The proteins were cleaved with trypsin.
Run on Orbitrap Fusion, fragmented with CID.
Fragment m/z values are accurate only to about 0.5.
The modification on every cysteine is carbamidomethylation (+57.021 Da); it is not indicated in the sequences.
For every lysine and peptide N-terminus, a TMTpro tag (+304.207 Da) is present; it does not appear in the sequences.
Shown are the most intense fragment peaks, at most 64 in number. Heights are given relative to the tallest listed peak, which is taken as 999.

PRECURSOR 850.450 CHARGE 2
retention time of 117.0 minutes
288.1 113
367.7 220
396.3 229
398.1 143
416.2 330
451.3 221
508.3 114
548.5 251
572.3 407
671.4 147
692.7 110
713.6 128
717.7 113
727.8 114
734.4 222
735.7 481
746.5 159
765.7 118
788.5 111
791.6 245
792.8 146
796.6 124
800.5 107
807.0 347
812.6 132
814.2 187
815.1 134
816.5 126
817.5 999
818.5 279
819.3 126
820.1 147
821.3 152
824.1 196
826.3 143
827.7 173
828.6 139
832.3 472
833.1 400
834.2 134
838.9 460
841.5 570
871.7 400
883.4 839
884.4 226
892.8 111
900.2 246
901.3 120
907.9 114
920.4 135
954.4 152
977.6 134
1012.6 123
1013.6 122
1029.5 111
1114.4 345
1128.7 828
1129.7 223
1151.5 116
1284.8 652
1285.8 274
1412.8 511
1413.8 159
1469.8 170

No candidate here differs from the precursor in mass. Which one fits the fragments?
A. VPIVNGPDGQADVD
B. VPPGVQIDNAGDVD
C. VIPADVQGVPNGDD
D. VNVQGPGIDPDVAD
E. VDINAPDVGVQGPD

E, sequence VDINAPDVGVQGPD. Count the b and y ions that match: 4 for A, 1 for B, 2 for C, 0 for D and 13 for E.

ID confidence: very strong, 99%
Peaks accounted for: y(3) at 288.1; y(4) at 416.2; y(6) at 572.3; y(7) at 671.4; b(4) at 746.5; b(5)-NH3 at 800.5; b(5) at 817.5; b(5) 13C at 818.5; precursor-H2O(2+) at 841.5; y(9) at 883.4; y(9) 13C at 884.4; y(10) at 954.4; b(7)-NH3 at 1012.6; b(7) at 1029.5; b(8) at 1128.7; b(8) 13C at 1129.7; b(10) at 1284.8; b(10) 13C at 1285.8; b(11) at 1412.8; b(11) 13C at 1413.8; b(12) at 1469.8